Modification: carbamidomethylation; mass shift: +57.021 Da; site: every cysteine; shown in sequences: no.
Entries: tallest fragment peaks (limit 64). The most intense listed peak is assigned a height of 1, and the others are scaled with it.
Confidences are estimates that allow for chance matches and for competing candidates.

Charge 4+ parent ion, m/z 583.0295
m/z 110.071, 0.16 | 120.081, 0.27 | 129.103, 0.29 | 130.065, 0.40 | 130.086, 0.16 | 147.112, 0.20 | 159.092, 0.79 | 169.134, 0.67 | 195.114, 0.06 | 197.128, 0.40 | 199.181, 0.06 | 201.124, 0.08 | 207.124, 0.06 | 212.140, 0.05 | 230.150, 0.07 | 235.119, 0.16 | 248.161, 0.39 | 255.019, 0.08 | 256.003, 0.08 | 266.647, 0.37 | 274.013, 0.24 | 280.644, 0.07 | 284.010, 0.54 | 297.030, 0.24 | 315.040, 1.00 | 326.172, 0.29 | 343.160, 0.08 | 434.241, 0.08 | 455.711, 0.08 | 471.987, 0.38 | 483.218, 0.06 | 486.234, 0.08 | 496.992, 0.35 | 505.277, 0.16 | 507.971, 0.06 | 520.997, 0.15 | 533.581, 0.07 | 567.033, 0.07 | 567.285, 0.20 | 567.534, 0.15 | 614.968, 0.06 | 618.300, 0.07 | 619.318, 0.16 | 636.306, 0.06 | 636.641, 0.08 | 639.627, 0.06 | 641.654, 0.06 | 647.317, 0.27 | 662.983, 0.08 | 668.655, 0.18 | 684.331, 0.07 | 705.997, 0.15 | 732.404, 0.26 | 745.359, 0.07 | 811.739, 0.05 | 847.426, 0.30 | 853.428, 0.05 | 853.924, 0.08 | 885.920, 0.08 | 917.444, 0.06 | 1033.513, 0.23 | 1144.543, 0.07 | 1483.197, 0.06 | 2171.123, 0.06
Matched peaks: 147.112 is y1 | 248.161 is y2 | 434.241 is y3 | 505.277 is y4 | 619.318 is y5 | 732.404 is y6 | 847.426 is y7 | 1033.513 is y8 | 636.306 is y15(3+) | 668.655 is y16(3+) | 197.128 is b2 | 326.172 is b3 | 280.644 is b5(2+) | 129.103 is y1-H2O | 130.086 is y1-NH3 | 230.150 is y2-H2O | 1144.543 is y9-NH3 | 169.134 is a2 | 567.033 is precursor-CH4SO(4+) | 207.124 is internal PH-CO | 235.119 is internal PH | 343.160 is internal DLN | 110.071 is imm(H) | 120.081 is imm(F) | 159.092 is imm(W) | 636.641 is y15(3+) 13C
Candidates: {"PVEPHGEM(ox)KFQWDLNAWTK": "90%"}
Mods: oxidation on M8
Share of listed intensity explained: 48%
Bond coverage: 12 of 18
Protein: Transcription intermediary factor 1-beta (TRIM28, Q13263)
Organism: Homo sapiens
Residues whose order the peaks leave open: P1-V2, G6-Q11

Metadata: The sample originates from Homo sapiens. Fragmentation type: HCD.